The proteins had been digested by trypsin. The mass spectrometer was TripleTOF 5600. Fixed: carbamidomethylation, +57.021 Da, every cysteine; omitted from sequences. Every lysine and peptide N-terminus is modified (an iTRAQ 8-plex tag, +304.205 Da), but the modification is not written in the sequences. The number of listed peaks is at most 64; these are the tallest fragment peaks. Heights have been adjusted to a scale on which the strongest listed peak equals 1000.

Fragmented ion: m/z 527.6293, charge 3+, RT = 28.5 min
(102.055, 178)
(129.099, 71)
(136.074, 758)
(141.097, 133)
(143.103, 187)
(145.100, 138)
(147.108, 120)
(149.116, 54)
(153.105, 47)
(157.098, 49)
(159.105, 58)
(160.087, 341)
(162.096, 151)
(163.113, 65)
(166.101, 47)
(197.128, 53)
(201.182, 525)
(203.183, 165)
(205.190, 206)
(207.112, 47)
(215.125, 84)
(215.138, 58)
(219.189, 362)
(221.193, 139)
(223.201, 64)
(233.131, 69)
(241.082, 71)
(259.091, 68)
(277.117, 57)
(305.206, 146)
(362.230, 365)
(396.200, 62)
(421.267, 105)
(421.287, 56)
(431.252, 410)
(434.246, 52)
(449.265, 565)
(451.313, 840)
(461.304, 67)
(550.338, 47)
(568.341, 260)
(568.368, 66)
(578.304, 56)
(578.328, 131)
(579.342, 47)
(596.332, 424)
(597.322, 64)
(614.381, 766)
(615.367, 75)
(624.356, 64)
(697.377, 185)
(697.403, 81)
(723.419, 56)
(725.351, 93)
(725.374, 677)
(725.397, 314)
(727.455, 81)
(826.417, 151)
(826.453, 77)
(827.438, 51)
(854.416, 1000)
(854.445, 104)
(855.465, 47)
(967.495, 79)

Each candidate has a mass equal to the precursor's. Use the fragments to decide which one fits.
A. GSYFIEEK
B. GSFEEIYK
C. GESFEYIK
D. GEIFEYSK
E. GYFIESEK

The answer is GSFEEIYK, option B.

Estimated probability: 99%
What each peak is: b5 at 854.416, y1 at 451.313, y2 at 614.381, imm Y at 136.074, b4 at 725.374, b2 at 449.265, b3 at 596.332, b2-H2O at 431.252, b1 at 362.230, a3 at 568.341, a4 at 697.377, imm E at 102.055, a5 at 826.417, b3-H2O at 578.328, a2 at 421.267, y3 at 727.455, b6 at 967.495, internal EE-H2O at 241.082, internal EE at 259.091, internal FE at 277.117